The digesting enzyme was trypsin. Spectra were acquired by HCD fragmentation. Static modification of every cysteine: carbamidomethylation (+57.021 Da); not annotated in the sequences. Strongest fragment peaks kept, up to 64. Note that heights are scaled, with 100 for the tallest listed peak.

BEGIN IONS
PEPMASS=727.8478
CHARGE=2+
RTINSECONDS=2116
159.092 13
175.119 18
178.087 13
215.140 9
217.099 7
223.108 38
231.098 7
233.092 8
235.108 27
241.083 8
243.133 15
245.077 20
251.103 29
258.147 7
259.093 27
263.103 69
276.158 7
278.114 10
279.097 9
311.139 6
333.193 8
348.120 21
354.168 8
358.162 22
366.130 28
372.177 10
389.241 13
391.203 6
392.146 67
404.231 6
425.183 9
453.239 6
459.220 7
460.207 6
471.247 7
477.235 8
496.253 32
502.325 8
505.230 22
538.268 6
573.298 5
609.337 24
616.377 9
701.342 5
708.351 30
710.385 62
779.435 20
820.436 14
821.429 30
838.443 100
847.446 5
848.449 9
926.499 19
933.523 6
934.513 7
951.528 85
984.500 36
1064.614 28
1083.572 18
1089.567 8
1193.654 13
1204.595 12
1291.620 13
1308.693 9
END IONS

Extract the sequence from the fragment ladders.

For the precursor at m/z 727.8478 in charge state 2+, the neutral mass is 1453.681 Da.

y series | from C-terminus | start H2O + H+ (19.018):
y2 276.158: +257.140 = a gap that may be E + K, or R + T (this step gives no order)
y3 389.241: +113.083 = L/I
y4 502.325: +113.084 = L/I
y5 616.377: +114.052 = N
y6 779.435: +163.058 = Y
y7 926.499: +147.064 = F
y8 1089.567: +163.068 = Y
y9 1204.595: +115.028 = D
y10 1291.620: +87.025 = S
Last y ion to MH+: 163.07 = Y

b ions read from the N-terminal end; the starting point is a proton (1.007):
b2 251.103: +250.096 = a gap that may be S + Y (this step gives no order)
b3 366.130: +115.027 = D

These singly charged ions give only part of the sequence: YSDYFYNLL<257.140>. Each L may be isoleucine.

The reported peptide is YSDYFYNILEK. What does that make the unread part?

257.140 = EK (calculated 257.138)
Peptide mass: 1453.677 Da (calculated).

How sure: 99%
Fragment ions: a2 = 223.108 | b2-H2O = 233.092 | b2 = 251.103 | y2-H2O = 258.147 | y2 = 276.158 | b3-H2O = 348.120 | b3 = 366.130 | y3 = 389.241 | y4 = 502.325 | y5 = 616.377 | y6 = 779.435 | y7 = 926.499 | y8 = 1089.567 | y9 = 1204.595 | y10 = 1291.620
Likely interfering peptide: FDELLQTLGTYR (2+, m/z 728.38): y1 = 175.119 | b2 = 263.103 | b3 = 392.146 | y4 = 496.253 | b4 = 505.230 | y5 = 609.337 | y6 = 710.385 | y7 = 838.443 | y8 = 951.528 | y9 = 1064.614 | y10 = 1193.654 | y11 = 1308.693